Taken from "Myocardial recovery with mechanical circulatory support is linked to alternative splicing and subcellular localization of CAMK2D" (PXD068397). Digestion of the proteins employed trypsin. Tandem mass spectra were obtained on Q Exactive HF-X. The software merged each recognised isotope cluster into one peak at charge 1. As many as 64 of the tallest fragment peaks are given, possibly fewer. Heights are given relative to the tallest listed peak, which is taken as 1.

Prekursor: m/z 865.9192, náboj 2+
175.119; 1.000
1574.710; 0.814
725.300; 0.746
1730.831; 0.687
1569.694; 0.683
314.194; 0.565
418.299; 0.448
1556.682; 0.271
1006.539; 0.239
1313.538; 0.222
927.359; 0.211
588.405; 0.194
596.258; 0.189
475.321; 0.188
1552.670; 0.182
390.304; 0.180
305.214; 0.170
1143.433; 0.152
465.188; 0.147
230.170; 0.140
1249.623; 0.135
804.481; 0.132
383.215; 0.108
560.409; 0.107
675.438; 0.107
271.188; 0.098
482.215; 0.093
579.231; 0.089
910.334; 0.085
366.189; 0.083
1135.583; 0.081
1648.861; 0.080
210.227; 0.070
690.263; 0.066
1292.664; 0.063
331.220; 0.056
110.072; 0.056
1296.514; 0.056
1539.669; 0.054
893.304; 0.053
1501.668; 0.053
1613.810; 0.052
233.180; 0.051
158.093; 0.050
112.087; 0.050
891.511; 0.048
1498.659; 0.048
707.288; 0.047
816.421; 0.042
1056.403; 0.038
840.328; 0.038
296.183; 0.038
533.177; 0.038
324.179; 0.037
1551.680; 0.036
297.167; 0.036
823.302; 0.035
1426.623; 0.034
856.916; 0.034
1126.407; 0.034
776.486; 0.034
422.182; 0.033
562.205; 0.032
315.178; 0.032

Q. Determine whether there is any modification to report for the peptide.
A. Affirmative: a TMTpro tag on the N-terminus and trioxidation on C10.

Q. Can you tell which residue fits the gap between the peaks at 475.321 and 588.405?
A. Observed difference: 113.084. Matching residue: leucine or isoleucine (L/I). Residue mass: 113.084.

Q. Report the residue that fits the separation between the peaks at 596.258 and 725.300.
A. Taking the difference yields 129.042, in agreement with glutamate (E), residue mass 129.043.

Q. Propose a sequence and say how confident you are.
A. {"[TMTpro]-LGLSESDENC[Trioxidation]RR": "90%"}

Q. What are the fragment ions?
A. 112.087 is immonium R-NH3 | 158.093 is y1-NH3 | 175.119 is y1 | 305.214 is cleaved tag | 314.194 is y2-NH3 | 331.220 is y2 | 390.304 is a1 | 418.299 is b1 | 465.188 is y3-NH3 | 475.321 is b2 | 482.215 is y3 | 560.409 is a3 | 579.231 is y4-NH3 | 588.405 is b3 | 596.258 is y4 | 675.438 is b4 | 707.288 is y5-H2O | 725.300 is y5 | 776.486 is a5 | 804.481 is b5 | 823.302 is y6-NH3 | 840.328 is y6 | 856.916 is parent-H2O²⁺ | 891.511 is b6 | 910.334 is y7-NH3 | 927.359 is y7 | 1006.539 is b7 | 1056.403 is y8 | 1126.407 is y9-NH3 | 1135.583 is b8 | 1143.433 is y9 | 1249.623 is b9 | 1296.514 is y11-NH3 | 1313.538 is y11 | 1730.831 is parent

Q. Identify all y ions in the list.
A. y1, y2, y3, y4, y5, y6, y7, y8, y9 and y11.

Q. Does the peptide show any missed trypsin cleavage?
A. n = 1; after R11.

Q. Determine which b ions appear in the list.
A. b1, b2, b3, b4, b5, b6, b7, b8 and b9.